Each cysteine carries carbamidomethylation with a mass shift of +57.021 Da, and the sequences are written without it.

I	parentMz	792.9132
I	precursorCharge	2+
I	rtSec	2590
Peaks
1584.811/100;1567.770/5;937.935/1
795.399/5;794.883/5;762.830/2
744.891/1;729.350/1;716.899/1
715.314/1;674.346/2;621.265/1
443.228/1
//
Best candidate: RTANQYASELIYR, 0.60; alternatively anything else, 0.40
Identified fragments: 443.228 [b4] | 1584.811 [precursor]

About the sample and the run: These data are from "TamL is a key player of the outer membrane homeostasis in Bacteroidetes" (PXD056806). Taxon: Flavobacterium johnsoniae. Outer membrane or OMV proteins digested by FASP with trypsin; nanoLC (C18 Aurora 25 cm, 60 min gradient) on timsTOF Pro with DDA-PASEF. Conditions of this sample: medium: CYE medium. Digestion of the proteins employed trypsin. The measurements were made on timsTOF Pro.